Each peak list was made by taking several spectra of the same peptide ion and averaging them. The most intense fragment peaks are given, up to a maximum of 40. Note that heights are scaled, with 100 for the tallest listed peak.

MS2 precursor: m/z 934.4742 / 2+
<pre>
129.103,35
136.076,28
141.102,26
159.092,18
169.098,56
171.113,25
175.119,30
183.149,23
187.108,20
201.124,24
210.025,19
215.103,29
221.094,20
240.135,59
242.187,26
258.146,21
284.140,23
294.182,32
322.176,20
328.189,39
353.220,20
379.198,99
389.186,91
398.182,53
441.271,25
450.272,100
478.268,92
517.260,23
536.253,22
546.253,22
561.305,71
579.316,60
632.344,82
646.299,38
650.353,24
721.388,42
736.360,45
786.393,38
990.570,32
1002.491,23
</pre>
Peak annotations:
y2: 221.094
y4: 389.186
y5: 536.253
b3: 322.176
b4: 379.198
b5: 478.268
b6: 579.316
b7: 650.353
b8: 721.388
b6-H2O: 561.305
b7-H2O: 632.344
a3: 294.182
a5: 450.272
internal PA-CO: 141.102
internal PA: 169.098
internal IG: 171.113
internal VT: 201.124
internal PAA: 240.135
internal GVT: 258.146
internal PW: 284.140
internal PWN: 398.182
imm W: 159.092
Rank 1: Q(pyro)PIGVTAAITPWNFPAAM, probability 99%
Formula: C88H130N20O23S | Cleavages seen: 9 of 17 | Protein match: Succinate-semialdehyde dehydrogenase [NADP(+)] GabD (gabD, P25526)

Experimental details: The sample was obtained from Escherichia coli. Fragmentation used: HCD.